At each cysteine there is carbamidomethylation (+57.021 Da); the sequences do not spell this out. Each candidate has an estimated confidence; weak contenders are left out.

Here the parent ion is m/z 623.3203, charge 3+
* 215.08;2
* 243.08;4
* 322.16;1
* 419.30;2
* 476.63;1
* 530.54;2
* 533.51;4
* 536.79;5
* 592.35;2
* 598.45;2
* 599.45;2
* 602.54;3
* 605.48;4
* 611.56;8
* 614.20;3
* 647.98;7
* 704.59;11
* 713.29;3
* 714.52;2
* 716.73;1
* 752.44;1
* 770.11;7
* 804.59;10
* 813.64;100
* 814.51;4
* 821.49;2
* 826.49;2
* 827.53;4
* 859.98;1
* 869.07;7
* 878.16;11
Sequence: IESMLNDINTKFDSIK
Confidence: 99%
Chemical formula: C81H134N20O28S; Explained intensity: 74%; Bonds covered: 6 of 15; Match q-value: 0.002; Organism: Staphylococcus aureus
What each peak is:
* 215.08;2 (a2)
* 243.08;4 (?)
* 322.16;1 (?)
* 419.30;2 (?)
* 476.63;1 (?)
* 530.54;2 (?)
* 533.51;4 (y9²⁺)
* 536.79;5 (?)
* 592.35;2 (?)
* 598.45;2 (?)
* 599.45;2 (?)
* 602.54;3 (?)
* 605.48;4 (?)
* 611.56;8 (?)
* 614.20;3 (?)
* 647.98;7 (y11²⁺)
* 704.59;11 (y12²⁺)
* 713.29;3 (?)
* 714.52;2 (?)
* 716.73;1 (?)
* 752.44;1 (?)
* 770.11;7 (y13²⁺)
* 804.59;10 (y14-H2O²⁺ or b14²⁺)
* 813.64;100 (y14²⁺)
* 814.51;4 (?)
* 821.49;2 (y7-NH3)
* 826.49;2 (?)
* 827.53;4 (?)
* 859.98;1 (?)
* 869.07;7 (y15-H2O²⁺)
* 878.16;11 (y15²⁺)

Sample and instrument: Sample: Staphylococcus aureus subsp. aureus str. Newman. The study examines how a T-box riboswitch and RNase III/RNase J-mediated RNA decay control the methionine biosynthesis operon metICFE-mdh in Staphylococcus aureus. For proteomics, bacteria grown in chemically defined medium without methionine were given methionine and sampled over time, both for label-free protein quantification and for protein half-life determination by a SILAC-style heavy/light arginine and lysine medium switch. The sample was digested using trypsin. Fragment tolerance: 0.5 m/z.